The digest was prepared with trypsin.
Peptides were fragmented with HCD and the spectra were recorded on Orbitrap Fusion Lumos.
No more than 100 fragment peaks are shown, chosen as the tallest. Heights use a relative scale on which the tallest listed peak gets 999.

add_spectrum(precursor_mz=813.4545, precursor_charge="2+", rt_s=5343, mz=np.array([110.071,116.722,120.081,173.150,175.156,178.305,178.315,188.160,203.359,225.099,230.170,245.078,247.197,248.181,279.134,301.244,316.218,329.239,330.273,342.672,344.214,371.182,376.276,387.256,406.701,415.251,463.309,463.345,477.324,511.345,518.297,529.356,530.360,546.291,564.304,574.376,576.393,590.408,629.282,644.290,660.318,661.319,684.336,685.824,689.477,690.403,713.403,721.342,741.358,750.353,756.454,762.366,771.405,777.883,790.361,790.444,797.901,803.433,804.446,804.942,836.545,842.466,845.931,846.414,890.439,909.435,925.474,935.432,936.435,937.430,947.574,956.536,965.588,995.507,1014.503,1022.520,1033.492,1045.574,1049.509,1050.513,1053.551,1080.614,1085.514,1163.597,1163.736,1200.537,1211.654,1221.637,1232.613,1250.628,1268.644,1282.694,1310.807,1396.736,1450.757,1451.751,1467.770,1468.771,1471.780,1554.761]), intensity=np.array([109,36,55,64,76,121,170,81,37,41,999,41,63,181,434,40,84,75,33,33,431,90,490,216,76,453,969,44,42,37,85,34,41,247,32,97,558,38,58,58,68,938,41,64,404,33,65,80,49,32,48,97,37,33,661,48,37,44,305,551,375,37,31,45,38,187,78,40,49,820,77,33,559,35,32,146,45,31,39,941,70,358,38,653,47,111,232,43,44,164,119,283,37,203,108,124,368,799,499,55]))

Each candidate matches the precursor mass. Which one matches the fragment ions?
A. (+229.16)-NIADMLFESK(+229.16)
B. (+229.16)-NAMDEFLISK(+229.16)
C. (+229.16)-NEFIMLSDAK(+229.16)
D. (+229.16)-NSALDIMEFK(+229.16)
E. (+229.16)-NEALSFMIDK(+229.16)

(B)

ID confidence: 99%
Peaks accounted for: immonium F (120.08); cleaved tag (230.17); int(DE) (245.08); a1 (316.22); b1 (344.21); y1 (376.28); a2 (387.26); b2 (415.25); y2 (463.31); a3 (518.30); b3 (546.29); y3 (576.39); b4-17 (644.29); b4 (661.32); y4 (689.48); a5 (762.37); b5 (790.36); p-18^2+ (804.45); p-17^2+ (804.94); y5 (836.55); a6 (909.44); b6 (937.43); y6-18 (947.57); y6 (965.59); a7 (1022.52); b7-17 (1033.49); b7 (1050.51); y7 (1080.61); b8 (1163.60); y8 (1211.65); b9-18 (1232.61); b9 (1250.63); y9 (1282.69)